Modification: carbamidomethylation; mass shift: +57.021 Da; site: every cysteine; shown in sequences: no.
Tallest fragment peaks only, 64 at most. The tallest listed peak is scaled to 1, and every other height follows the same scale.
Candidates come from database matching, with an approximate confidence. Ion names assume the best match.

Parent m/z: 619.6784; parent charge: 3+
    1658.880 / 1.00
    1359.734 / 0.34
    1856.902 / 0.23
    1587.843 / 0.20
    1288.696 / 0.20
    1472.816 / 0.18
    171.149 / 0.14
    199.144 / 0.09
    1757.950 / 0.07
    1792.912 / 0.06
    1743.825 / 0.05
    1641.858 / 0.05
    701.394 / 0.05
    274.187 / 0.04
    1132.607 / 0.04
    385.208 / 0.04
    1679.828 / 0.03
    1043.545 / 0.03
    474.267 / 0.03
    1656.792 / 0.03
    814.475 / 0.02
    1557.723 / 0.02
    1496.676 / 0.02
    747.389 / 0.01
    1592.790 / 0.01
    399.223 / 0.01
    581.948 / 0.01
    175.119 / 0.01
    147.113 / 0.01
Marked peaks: no assignments
Proposed peptides: no reliable match
Measured neutral mass: 1856.013 Da

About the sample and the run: Protease for the digest: trypsin. The measurements were made on Orbitrap Fusion Lumos. Fragments with a clear isotope pattern were recalculated as singly charged ions.